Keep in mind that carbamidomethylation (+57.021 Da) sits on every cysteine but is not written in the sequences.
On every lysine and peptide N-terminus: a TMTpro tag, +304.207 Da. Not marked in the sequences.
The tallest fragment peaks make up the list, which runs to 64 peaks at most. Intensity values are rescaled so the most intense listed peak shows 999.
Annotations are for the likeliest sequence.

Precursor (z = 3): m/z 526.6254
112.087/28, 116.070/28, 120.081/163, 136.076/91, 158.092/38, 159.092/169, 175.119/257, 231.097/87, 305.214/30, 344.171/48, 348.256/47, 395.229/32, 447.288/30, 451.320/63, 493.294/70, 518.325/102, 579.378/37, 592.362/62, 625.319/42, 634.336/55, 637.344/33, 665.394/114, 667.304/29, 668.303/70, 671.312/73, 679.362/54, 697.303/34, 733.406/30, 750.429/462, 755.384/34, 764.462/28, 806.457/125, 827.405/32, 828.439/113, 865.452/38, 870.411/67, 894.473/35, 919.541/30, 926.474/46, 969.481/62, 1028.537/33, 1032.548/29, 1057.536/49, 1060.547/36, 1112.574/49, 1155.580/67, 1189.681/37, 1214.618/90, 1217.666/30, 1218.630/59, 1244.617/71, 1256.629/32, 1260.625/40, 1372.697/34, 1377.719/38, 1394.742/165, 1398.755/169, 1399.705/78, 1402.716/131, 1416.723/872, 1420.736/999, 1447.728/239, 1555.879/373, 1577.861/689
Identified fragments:
175.119  y1
637.344  y4
750.429  y5
493.294  b2
592.362  b3
828.439  b5
1217.666  b8
158.092  y1-NH3
344.171  y2-NH3
733.406  y5-NH3
870.411  y6-NH3
969.481  y7-NH3
1155.580  y9-NH3
1189.681  a8
1577.861  prec
112.087  immonium R-NH3
136.076  immonium Y
159.092  immonium W
305.214  whole tag
Proposed sequence: TSVVDLLYWR, carrying a sodium ion in place of a proton (+21.982 Da) at an undetermined site [0.90]
Protein: Reticulon-4 (Rtn4, Q9JK11)
Protein positions: 974-983
Organism: Rattus norvegicus
Observed mass: 1576.854 Da

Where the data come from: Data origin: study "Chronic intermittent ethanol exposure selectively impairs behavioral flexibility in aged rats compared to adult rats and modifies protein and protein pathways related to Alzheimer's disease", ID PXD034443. Source organism: Rattus norvegicus. Sample conditions: material: hippocampus; time: aged (70 weeks old at start); tmt mix: ethanol gavage and water gavage rats; fraction: 18. Enzyme: trypsin. Acquisition was done on Q Exactive HF.